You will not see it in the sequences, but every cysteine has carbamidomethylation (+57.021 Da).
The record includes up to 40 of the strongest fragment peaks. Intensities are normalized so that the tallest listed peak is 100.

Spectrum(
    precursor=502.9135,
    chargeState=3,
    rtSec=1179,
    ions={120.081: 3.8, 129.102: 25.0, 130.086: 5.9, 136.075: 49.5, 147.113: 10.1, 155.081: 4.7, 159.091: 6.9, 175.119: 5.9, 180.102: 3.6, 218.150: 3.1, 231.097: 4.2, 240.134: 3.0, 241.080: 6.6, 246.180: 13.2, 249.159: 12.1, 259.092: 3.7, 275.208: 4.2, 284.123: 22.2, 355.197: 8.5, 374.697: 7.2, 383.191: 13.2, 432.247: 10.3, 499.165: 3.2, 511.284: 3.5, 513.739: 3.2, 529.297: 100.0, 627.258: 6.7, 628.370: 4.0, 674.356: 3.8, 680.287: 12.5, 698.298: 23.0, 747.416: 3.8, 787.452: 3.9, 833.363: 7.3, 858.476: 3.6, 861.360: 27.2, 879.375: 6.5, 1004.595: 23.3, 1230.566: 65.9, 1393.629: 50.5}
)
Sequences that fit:
  EEEEKAYVPGEVK | 99%
Mods: none
Precursor mass error: -4.2 ppm
Cleavages seen: 6 of 12
Organism: Sordaria macrospora
Observed mass: 1505.719 Da
Stretches of unproven order: E3-Y7, G10-E11
Marked peaks:
147.113 → y1
246.180 → y2
432.247 → y4
529.297 → y5
628.370 → y6
259.092 → b2
879.375 → b7
129.102 → y1-H2O
130.086 → y1-NH3
511.284 → y5-H2O
241.080 → b2-H2O
499.165 → b4-H2O
627.258 → b5-H2O
698.298 → b6-H2O
861.360 → b7-H2O
231.097 → a2
155.081 → int. PG
284.123 → int. PGE
383.191 → int. VPGE
136.075 → Y immonium

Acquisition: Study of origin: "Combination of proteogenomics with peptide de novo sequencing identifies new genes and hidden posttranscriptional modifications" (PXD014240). Species: Sordaria macrospora. Recorded for this sample: strain: R19027 (wild type); genotype: wild type; genome: PRJNA391581; material: mycelium; time: 7 days; medium: BMM liquid medium; method: trypsin digestion, pH 8. Protease used: trypsin.